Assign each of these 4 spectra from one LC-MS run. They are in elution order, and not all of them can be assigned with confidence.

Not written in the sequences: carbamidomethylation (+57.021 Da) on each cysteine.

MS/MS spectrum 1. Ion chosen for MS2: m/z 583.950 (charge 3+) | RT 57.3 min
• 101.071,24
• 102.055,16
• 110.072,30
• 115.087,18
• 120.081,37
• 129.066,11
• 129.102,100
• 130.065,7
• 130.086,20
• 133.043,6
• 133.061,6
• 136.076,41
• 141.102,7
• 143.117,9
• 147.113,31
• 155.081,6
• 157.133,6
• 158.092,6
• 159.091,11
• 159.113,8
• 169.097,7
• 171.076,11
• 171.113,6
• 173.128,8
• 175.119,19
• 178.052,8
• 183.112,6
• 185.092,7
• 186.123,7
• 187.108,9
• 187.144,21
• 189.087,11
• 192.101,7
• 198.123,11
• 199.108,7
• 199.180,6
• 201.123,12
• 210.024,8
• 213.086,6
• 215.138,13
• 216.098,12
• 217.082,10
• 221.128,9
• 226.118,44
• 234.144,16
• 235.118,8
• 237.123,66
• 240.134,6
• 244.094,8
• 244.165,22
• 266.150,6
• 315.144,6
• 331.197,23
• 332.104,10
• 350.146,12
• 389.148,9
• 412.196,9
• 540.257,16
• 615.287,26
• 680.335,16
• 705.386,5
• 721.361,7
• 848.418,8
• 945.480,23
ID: TYPQWQPPAPHDPSK at M+1 0.85
Matched peaks:
• 101.071,24 (imm(Q))
• 102.055,16 (n/a)
• 110.072,30 (imm(H))
• 115.087,18 (n/a)
• 120.081,37 (n/a)
• 129.066,11 (n/a)
• 129.102,100 (y1-H2O)
• 130.065,7 (n/a)
• 130.086,20 (y1-NH3)
• 133.043,6 (n/a)
• 133.061,6 (n/a)
• 136.076,41 (imm(Y))
• 141.102,7 (n/a)
• 143.117,9 (n/a)
• 147.113,31 (y1)
• 155.081,6 (n/a)
• 157.133,6 (n/a)
• 158.092,6 (n/a)
• 159.091,11 (imm(W))
• 159.113,8 (n/a)
• 169.097,7 (n/a)
• 171.076,11 (n/a)
• 171.113,6 (n/a)
• 173.128,8 (n/a)
• 175.119,19 (n/a)
• 178.052,8 (n/a)
• 183.112,6 (n/a)
• 185.092,7 (n/a)
• 186.123,7 (n/a)
• 187.108,9 (n/a)
• 187.144,21 (n/a)
• 189.087,11 (n/a)
• 192.101,7 (n/a)
• 198.123,11 (n/a)
• 199.108,7 (n/a)
• 199.180,6 (n/a)
• 201.123,12 (n/a)
• 210.024,8 (n/a)
• 213.086,6 (n/a)
• 215.138,13 (n/a)
• 216.098,12 (n/a)
• 217.082,10 (n/a)
• 221.128,9 (n/a)
• 226.118,44 (n/a)
• 234.144,16 (y2)
• 235.118,8 (n/a)
• 237.123,66 (a2)
• 240.134,6 (n/a)
• 244.094,8 (n/a)
• 244.165,22 (n/a)
• 266.150,6 (int. PPA)
• 315.144,6 (n/a)
• 331.197,23 (y3)
• 332.104,10 (n/a)
• 350.146,12 (int. PHD)
• 389.148,9 (n/a)
• 412.196,9 (int. PQW)
• 540.257,16 (int. PQWQ)
• 615.287,26 (int. PPAPHD)
• 680.335,16 (y6)
• 705.386,5 (n/a)
• 721.361,7 (n/a)
• 848.418,8 (y8)
• 945.480,23 (y9)

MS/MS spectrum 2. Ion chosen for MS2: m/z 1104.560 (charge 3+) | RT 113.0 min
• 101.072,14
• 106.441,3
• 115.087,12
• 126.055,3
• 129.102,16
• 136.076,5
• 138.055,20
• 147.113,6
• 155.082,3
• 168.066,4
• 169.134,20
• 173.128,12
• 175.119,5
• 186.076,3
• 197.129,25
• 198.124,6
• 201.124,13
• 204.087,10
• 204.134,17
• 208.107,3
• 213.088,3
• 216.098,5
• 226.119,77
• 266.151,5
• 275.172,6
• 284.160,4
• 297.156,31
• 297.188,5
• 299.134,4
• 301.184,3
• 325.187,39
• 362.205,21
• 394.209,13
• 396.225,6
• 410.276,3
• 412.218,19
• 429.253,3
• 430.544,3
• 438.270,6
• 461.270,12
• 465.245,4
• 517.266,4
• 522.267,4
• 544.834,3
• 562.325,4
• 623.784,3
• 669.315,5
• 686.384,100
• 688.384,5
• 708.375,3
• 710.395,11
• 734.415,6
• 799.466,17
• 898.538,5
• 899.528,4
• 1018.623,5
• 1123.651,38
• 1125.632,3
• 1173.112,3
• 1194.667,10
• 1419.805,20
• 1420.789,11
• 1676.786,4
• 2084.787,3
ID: SLSQTSTSSEATTAQPVSQPQAPQVLPQVSAGK at M+1 0.30; SLSQTSTSSEATTAQPVSQ[+0.9840]PQAPQVLPQVSAGK 0.30; SLSQTSTSSEATTAQ[+0.9840]PVSQPQAPQVLPQVSAGK 0.20
Matched peaks, assuming the first:
• 101.072,14 (imm(Q))
• 106.441,3 (n/a)
• 115.087,12 (n/a)
• 126.055,3 (n/a)
• 129.102,16 (y1-H2O)
• 136.076,5 (n/a)
• 138.055,20 (n/a)
• 147.113,6 (y1)
• 155.082,3 (n/a)
• 168.066,4 (n/a)
• 169.134,20 (int. PV-CO)
• 173.128,12 (a2)
• 175.119,5 (n/a)
• 186.076,3 (n/a)
• 197.129,25 (int. PV)
• 198.124,6 (int. QP-CO)
• 201.124,13 (b2)
• 204.087,10 (n/a)
• 204.134,17 (y2)
• 208.107,3 (n/a)
• 213.088,3 (n/a)
• 216.098,5 (int. SQ)
• 226.119,77 (int. QP)
• 266.151,5 (int. PVS-H2O)
• 275.172,6 (y3)
• 284.160,4 (int. PVS)
• 297.156,31 (int. AQP)
• 297.188,5 (n/a)
• 299.134,4 (n/a)
• 301.184,3 (n/a)
• 325.187,39 (int. QPV)
• 362.205,21 (y4)
• 394.209,13 (int. PQAP)
• 396.225,6 (int. AQPV)
• 410.276,3 (n/a)
• 412.218,19 (int. QPVS)
• 429.253,3 (n/a)
• 430.544,3 (n/a)
• 438.270,6 (int. PQVL)
• 461.270,12 (y5)
• 465.245,4 (n/a)
• 517.266,4 (b5)
• 522.267,4 (int. PQAPQ)
• 544.834,3 (n/a)
• 562.325,4 (y11++)
• 623.784,3 (n/a)
• 669.315,5 (n/a)
• 686.384,100 (y7)
• 688.384,5 (n/a)
• 708.375,3 (n/a)
• 710.395,11 (y14++)
• 734.415,6 (n/a)
• 799.466,17 (y8)
• 898.538,5 (y9)
• 899.528,4 (n/a)
• 1018.623,5 (n/a)
• 1123.651,38 (y11)
• 1125.632,3 (n/a)
• 1173.112,3 (n/a)
• 1194.667,10 (y12)
• 1419.805,20 (y14)
• 1420.789,11 (n/a)
• 1676.786,4 (b17)
• 2084.787,3 (n/a)

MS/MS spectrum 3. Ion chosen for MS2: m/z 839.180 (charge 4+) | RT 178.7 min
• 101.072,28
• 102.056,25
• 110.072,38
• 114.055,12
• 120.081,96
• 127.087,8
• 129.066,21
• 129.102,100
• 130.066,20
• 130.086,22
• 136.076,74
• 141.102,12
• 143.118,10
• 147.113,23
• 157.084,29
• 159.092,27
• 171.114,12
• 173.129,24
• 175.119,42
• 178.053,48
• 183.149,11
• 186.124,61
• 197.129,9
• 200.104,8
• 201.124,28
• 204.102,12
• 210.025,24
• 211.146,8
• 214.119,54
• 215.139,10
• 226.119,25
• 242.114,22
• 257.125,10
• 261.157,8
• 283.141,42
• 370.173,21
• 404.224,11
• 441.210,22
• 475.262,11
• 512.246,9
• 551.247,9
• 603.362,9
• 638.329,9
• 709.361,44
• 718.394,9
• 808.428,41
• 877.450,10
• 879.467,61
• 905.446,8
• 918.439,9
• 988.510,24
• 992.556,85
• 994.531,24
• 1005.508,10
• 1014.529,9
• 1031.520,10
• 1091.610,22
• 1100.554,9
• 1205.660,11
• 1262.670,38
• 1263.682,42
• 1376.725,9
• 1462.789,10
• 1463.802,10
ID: IPNYDDLRQTEGFKN[+0.9840]VSLGNVLAVAYATQR 0.30; IPN[+0.9840]YDDLRQTEGFKNVSLGNVLAVAYATQR 0.30; IPNYDDLRQ[+0.9840]TEGFKNVSLGNVLAVAYATQR 0.15; IPNYDDLRQTEGFKNVSLGN[+0.9840]VLAVAYATQR 0.10
Too few site-determining ions to place the modification firmly.
Matched peaks, assuming the first:
• 101.072,28 (imm(Q))
• 102.056,25 (imm(E))
• 110.072,38 (n/a)
• 114.055,12 (n/a)
• 120.081,96 (imm(F))
• 127.087,8 (n/a)
• 129.066,21 (n/a)
• 129.102,100 (n/a)
• 130.066,20 (n/a)
• 130.086,22 (n/a)
• 136.076,74 (imm(Y))
• 141.102,12 (n/a)
• 143.118,10 (n/a)
• 147.113,23 (n/a)
• 157.084,29 (n/a)
• 159.092,27 (n/a)
• 171.114,12 (n/a)
• 173.129,24 (n/a)
• 175.119,42 (y1)
• 178.053,48 (n/a)
• 183.149,11 (a2)
• 186.124,61 (n/a)
• 197.129,9 (n/a)
• 200.104,8 (n/a)
• 201.124,28 (n/a)
• 204.102,12 (n/a)
• 210.025,24 (n/a)
• 211.146,8 (b2)
• 214.119,54 (n/a)
• 215.139,10 (n/a)
• 226.119,25 (n/a)
• 242.114,22 (n/a)
• 257.125,10 (n/a)
• 261.157,8 (n/a)
• 283.141,42 (n/a)
• 370.173,21 (n/a)
• 404.224,11 (y3)
• 441.210,22 (n/a)
• 475.262,11 (y4)
• 512.246,9 (n/a)
• 551.247,9 (n/a)
• 603.362,9 (n/a)
• 638.329,9 (y5)
• 709.361,44 (y6)
• 718.394,9 (n/a)
• 808.428,41 (y7)
• 877.450,10 (n/a)
• 879.467,61 (y8)
• 905.446,8 (n/a)
• 918.439,9 (n/a)
• 988.510,24 (n/a)
• 992.556,85 (y9)
• 994.531,24 (n/a)
• 1005.508,10 (n/a)
• 1014.529,9 (n/a)
• 1031.520,10 (n/a)
• 1091.610,22 (y10)
• 1100.554,9 (n/a)
• 1205.660,11 (y11)
• 1262.670,38 (y12)
• 1263.682,42 (y12 isotope)
• 1376.725,9 (n/a)
• 1462.789,10 (y14)
• 1463.802,10 (y14 isotope)

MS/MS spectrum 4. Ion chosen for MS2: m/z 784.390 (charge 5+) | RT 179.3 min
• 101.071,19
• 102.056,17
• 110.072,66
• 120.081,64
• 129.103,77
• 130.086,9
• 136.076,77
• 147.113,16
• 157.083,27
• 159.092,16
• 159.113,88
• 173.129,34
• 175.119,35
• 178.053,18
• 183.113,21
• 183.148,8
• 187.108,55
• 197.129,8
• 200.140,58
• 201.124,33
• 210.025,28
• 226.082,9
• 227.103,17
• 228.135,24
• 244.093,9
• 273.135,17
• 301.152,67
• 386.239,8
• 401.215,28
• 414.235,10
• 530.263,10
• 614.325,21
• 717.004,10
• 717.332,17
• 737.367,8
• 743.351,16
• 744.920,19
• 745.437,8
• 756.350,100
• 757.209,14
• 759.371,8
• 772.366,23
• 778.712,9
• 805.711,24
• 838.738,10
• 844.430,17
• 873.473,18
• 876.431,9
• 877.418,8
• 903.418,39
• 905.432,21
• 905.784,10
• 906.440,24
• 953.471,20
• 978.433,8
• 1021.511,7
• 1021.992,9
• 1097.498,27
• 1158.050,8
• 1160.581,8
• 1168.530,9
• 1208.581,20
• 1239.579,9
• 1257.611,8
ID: SVNIYDDGNLLSIVTSGGAHGTHVASIAAGHFPEEPER 0.90
Matched peaks:
• 101.071,19 (n/a)
• 102.056,17 (imm(E))
• 110.072,66 (imm(H))
• 120.081,64 (imm(F))
• 129.103,77 (n/a)
• 130.086,9 (n/a)
• 136.076,77 (imm(Y))
• 147.113,16 (n/a)
• 157.083,27 (n/a)
• 159.092,16 (n/a)
• 159.113,88 (a2)
• 173.129,34 (int. LS-CO)
• 175.119,35 (y1)
• 178.053,18 (n/a)
• 183.113,21 (int. LS-H2O)
• 183.148,8 (n/a)
• 187.108,55 (b2)
• 197.129,8 (n/a)
• 200.140,58 (int. NI-CO)
• 201.124,33 (int. LS)
• 210.025,28 (n/a)
• 226.082,9 (n/a)
• 227.103,17 (int. PE)
• 228.135,24 (int. NI)
• 244.093,9 (n/a)
• 273.135,17 (n/a)
• 301.152,67 (b3)
• 386.239,8 (a4)
• 401.215,28 (y3)
• 414.235,10 (b4)
• 530.263,10 (y4)
• 614.325,21 (n/a)
• 717.004,10 (n/a)
• 717.332,17 (n/a)
• 737.367,8 (n/a)
• 743.351,16 (n/a)
• 744.920,19 (n/a)
• 745.437,8 (n/a)
• 756.350,100 (y6)
• 757.209,14 (n/a)
• 759.371,8 (n/a)
• 772.366,23 (n/a)
• 778.712,9 (n/a)
• 805.711,24 (y24+++)
• 838.738,10 (y25+++)
• 844.430,17 (n/a)
• 873.473,18 (n/a)
• 876.431,9 (y26+++)
• 877.418,8 (n/a)
• 903.418,39 (y7)
• 905.432,21 (y27+++)
• 905.784,10 (n/a)
• 906.440,24 (n/a)
• 953.471,20 (n/a)
• 978.433,8 (b9)
• 1021.511,7 (y19++)
• 1021.992,9 (n/a)
• 1097.498,27 (y9)
• 1158.050,8 (n/a)
• 1160.581,8 (n/a)
• 1168.530,9 (y10)
• 1208.581,20 (n/a)
• 1239.579,9 (y11)
• 1257.611,8 (y25++)

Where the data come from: This sample is of Homo sapiens origin. Method used for fragmentation: HCD.